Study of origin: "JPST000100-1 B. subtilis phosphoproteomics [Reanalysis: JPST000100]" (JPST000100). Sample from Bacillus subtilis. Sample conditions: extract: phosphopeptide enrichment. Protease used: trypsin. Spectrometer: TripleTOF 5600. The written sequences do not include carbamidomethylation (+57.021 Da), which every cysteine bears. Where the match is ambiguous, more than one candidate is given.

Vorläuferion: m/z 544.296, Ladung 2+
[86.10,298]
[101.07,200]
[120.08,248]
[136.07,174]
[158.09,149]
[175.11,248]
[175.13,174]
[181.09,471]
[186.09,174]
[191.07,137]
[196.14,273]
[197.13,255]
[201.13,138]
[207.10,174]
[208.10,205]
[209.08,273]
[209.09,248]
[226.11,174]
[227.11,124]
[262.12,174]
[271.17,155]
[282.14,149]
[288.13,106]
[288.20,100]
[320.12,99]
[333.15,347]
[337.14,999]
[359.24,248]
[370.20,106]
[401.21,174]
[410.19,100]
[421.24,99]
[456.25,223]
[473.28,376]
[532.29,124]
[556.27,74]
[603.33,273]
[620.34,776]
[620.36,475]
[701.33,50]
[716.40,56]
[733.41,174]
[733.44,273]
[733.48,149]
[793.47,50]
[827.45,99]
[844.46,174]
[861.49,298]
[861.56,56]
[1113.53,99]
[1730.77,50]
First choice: EPQIFNAIR [99%]
Elemental formula: C49H78N14O14
Calculated monoisotopic mass: 1086.5822 Da
Cleavages seen: 6 of 8
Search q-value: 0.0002
Protein: Phosphoenolpyruvate carboxykinase (ATP) (pckA, P54418)
Protein positions: 282-290
Neutral mass: 1086.577 Da
Order not shown by the fragments: E1-P2, I8-R9
Ions assigned: 337.14 is b3-H2O, 620.34 is y5, 473.28 is y4, 86.10 is immonium L/I, 861.49 is y7, 603.33 is y5-NH3, 733.44 is y6, 120.08 is immonium F, 209.09 is b2-H2O, 359.24 is y3, 456.25 is y4-NH3, 101.07 is immonium Q, 226.11 is PQ internal, 262.12 is FN internal, 844.46 is y7-NH3, 158.09 is y1-NH3, 288.20 is y2, 716.40 is y6-NH3